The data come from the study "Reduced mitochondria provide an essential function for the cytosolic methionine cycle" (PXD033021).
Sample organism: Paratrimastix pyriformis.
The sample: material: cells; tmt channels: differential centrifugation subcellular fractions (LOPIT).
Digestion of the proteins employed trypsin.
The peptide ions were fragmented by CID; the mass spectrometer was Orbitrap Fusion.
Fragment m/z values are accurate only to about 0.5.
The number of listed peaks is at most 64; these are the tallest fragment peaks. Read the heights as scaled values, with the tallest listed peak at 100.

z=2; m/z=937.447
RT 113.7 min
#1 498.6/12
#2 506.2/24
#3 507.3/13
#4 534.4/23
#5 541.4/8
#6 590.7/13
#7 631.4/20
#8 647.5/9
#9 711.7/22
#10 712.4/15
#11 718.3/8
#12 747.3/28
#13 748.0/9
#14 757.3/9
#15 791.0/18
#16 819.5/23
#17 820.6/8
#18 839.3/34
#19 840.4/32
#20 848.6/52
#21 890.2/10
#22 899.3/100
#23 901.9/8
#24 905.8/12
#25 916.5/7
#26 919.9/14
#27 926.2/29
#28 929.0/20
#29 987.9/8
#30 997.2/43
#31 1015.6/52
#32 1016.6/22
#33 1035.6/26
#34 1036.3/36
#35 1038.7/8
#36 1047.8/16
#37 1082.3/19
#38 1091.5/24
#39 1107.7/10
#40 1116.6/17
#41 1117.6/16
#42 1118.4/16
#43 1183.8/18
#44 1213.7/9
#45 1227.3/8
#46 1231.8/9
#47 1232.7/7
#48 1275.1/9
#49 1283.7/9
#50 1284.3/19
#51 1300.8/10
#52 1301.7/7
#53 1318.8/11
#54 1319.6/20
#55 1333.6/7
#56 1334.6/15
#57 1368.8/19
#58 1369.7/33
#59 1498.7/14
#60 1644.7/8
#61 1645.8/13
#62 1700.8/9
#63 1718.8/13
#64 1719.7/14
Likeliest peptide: (+229.16)-PTLSEYDAFDEAMR
ID confidence: tentative
Other contenders: none close
Measured neutral mass: 1872.879 Da
Peak labels:
y4+	506.2
b3+	541.4
b5+	757.3
y7+	839.3
b7+	1035.6
y11+	1333.6
b10+	1368.8